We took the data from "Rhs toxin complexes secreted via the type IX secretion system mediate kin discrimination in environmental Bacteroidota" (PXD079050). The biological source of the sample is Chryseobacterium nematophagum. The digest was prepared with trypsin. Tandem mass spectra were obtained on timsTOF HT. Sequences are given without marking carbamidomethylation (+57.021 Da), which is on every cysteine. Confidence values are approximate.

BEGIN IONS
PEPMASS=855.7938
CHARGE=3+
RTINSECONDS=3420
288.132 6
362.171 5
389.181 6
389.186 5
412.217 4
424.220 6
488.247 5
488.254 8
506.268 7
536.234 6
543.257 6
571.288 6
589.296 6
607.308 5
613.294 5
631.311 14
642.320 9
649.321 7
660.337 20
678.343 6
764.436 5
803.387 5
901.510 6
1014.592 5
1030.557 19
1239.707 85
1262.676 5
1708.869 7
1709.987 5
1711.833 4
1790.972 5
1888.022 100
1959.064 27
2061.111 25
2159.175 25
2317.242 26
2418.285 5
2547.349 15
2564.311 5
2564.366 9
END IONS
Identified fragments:
901.510,y7
1014.592,y8 +L
1239.707,y11 +PGA
1790.972,y16
1888.022,y17 +P
1959.064,y18 +A
1030.557,y19^2 +T
2159.175,y20 +V
2317.242,y22 +GT
2418.285,y23 +T
506.268,b5
607.308,b6 +T
678.343,b7 +A
288.132,b3-H2O
389.181,b4-H2O
488.247,b5-H2O
589.296,b6-H2O
660.337,b7-H2O
362.171,internal-PTY
536.234,internal-PTYSS
649.321,internal-PTYSSI
Match: FTGTVTAPTYSSIPGALQDILKER, highly likely
Molecular formula: C115H185N29O37; Precursor error: +4.3 ppm; Matched intensity: 72%; Bonds covered: 10 of 23; Order not fixed by the main ion series: G3-T4, T9-I13, P14-A16, Q18-R24